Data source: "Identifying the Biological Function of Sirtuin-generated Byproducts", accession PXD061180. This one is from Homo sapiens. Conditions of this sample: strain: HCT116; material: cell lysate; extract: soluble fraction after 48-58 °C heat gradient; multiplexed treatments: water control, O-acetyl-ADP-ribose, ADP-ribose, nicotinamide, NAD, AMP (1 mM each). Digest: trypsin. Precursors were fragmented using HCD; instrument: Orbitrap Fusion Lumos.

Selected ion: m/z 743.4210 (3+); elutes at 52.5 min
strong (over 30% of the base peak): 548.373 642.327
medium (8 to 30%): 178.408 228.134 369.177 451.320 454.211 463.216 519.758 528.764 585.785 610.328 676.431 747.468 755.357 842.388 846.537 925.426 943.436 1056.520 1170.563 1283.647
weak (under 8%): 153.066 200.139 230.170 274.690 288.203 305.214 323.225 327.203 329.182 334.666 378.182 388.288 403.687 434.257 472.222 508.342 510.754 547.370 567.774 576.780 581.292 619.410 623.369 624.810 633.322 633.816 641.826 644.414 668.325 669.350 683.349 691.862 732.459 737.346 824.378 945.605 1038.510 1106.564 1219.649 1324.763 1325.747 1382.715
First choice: (+304.21)-EM(+15.99)SSSTLNLVVAGAPK(+304.21) [secure]
Modified residues: a TMTpro tag on the N-terminus, oxidation on M2 and a TMTpro tag on K16
Chemical formula: C84[13C]14H168N20[15N]4O31S
Explained intensity: 55%
Protein match: Polyribonucleotide nucleotidyltransferase 1, mitochondrial (PNPT1, Q8TCS8)
Residues: 208-223
Protein's organism: Homo sapiens
Measured neutral mass: 2227.241 Da
Order not shown by the fragments: none
Ions assigned:
* 200.139 = internal LN-CO
* 228.134 = internal LN
* 274.690 = y2^2
* 305.214 = intact tag
* 327.203 = internal NLV
* 329.182 = internal TLN
* 434.257 = b1
* 451.320 = y1
* 548.373 = y2
* 581.292 = b2
* 619.410 = y3
* 668.325 = b3
* 676.431 = y4
* 737.346 = b4-H2O
* 747.468 = y5
* 755.357 = b4
* 824.378 = b5-H2O
* 842.388 = b5
* 846.537 = y6
* 925.426 = b6-H2O
* 943.436 = b6
* 945.605 = y7
* 1038.510 = b7-H2O
* 1056.520 = b7
* 1106.564 = b8-CH4SO
* 1170.563 = b8
* 1219.649 = b9-CH4SO
* 1283.647 = b9
* 1382.715 = b10